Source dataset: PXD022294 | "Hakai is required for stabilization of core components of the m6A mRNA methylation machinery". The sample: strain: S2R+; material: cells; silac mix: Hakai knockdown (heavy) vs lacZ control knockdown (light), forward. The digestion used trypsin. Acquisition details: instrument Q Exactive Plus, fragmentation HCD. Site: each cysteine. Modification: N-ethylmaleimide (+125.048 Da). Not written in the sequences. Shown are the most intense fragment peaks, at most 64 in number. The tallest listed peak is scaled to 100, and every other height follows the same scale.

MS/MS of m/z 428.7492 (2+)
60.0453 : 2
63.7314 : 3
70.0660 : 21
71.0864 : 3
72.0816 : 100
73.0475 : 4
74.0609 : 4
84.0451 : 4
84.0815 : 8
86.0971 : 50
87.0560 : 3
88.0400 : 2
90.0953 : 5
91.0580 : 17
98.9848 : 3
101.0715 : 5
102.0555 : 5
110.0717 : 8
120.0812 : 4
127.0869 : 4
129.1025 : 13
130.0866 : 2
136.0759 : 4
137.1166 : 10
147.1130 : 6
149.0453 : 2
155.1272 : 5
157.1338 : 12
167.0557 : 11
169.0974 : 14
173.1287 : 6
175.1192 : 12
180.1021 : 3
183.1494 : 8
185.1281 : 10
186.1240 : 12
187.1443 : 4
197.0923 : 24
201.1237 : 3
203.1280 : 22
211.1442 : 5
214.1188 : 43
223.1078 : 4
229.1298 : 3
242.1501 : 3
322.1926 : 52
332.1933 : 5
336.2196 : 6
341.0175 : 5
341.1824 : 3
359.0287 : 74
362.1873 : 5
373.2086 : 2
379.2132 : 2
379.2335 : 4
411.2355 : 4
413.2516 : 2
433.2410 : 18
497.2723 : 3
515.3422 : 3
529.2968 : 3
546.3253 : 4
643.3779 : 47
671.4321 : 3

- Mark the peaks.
  72.0816 Imm-V; 322.1926 y6^2; 86.0971 Imm-L/I; 643.3779 y6; 214.1188 b2; 197.0923 b2-NH3; 70.0660 Imm-P; 433.2410 y4; 129.1025 y1-H2O; 186.1240 a2; 84.0815 Imm-K-NH3; 183.1494 int PI-CO; 147.1130 y1; 101.0715 Imm-Q; 211.1442 int PI; 332.1933 y3; 546.3253 y5; 84.0451 Imm-Q-NH3; 74.0609 Imm-T; 87.0560 Imm-N; 529.2968 y5-NH3; 497.2723 int PITGQ; 379.2132 y7^2; 130.0866 y1-NH3

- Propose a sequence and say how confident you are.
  {"VNPITGQK": "99%"}